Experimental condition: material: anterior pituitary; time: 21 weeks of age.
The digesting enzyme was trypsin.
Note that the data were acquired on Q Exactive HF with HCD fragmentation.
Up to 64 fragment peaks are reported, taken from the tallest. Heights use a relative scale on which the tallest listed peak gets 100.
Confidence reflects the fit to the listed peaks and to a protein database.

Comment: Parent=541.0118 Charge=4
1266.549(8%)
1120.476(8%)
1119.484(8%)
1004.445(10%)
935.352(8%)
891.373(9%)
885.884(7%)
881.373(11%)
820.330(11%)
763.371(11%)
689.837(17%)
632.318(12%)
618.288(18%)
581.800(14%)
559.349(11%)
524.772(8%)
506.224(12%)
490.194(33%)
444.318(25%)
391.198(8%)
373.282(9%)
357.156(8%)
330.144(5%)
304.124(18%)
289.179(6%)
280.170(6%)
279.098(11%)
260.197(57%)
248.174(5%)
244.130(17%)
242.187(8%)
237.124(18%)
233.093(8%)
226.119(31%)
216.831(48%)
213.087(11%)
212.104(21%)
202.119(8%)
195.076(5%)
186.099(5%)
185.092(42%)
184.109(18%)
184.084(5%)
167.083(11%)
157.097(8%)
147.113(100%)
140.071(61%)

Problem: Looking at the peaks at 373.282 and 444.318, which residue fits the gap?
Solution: For a gap of 71.036, the match is alanine (A), with residue mass 71.037.

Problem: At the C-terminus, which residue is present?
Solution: Lysine, written K.

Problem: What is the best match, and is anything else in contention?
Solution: QTYDKFDTNMRSDDALLK (secure)

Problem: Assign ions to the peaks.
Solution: 147.11 y1, 260.20 y2, 373.28 y3, 444.32 y4, 559.35 y5, 524.77 y9^2+, 581.80 y10^2+, 632.32 y11^2+, 689.84 y12^2+, 763.37 y13^2+, 242.19 y2-H2O, 212.10 b2-H2O, 213.09 b2-NH3, 490.19 b4-H2O, 618.29 b5-H2O, 881.37 b7-NH3, 202.12 a2, 244.13 int. DK, 279.10 int. YD, 391.20 int. DKF, 506.22 int. DKFD

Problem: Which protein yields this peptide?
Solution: Somatotropin (GH1, P01246), residues 166 to 183; number of other genes with the same peptide: 8.

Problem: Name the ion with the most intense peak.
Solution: m/z 147.113 is identified as y1, representing the last residue (K), charge 1+.